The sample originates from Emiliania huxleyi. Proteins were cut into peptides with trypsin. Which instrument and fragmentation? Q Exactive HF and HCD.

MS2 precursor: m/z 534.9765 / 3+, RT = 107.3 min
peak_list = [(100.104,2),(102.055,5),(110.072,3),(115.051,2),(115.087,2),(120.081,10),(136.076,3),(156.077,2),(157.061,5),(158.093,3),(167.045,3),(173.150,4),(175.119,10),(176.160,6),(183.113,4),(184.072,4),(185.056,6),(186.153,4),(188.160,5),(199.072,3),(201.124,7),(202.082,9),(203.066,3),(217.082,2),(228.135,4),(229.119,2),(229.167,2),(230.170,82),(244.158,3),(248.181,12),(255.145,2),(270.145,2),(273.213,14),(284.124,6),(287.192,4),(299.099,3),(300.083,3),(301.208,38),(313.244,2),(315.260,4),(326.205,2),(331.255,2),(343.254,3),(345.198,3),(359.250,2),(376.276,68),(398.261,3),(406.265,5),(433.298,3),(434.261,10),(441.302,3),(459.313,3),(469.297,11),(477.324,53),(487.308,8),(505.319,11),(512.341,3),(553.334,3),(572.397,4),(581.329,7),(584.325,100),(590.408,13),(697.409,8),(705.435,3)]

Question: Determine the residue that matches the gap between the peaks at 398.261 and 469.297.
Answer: gap=71.036; residue=alanine (A); residue mass=71.037

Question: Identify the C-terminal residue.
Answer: Residue: lysine (K).

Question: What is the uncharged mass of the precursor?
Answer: From (m/z − 1.00728) × 3 we get 1601.908 Da.

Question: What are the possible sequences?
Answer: [TMT6plex]-APADINSDLTK[TMT6plex]
Probability correct: 0.99

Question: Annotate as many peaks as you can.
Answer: 184.07 [NS-H2O internal]; 185.06 [SD-H2O internal]; 201.12 [DI-CO internal]; 202.08 [NS internal]; 203.07 [SD internal]; 228.14 [IN internal]; 229.12 [DI internal]; 230.17 [cleaved tag]; 273.21 [a1]; 284.12 [PAD internal]; 287.19 [y3-NH3++]; 301.21 [b1]; 359.25 [y1-NH3]; 376.28 [y1]; 398.26 [b2]; 441.30 [a3]; 459.31 [y2-H2O]; 469.30 [b3]; 477.32 [y2]; 572.40 [y3-H2O]; 584.33 [b4]; 590.41 [y3]; 697.41 [b5]; 705.44 [y4]

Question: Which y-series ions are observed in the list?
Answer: y1, y2, y3 and y4.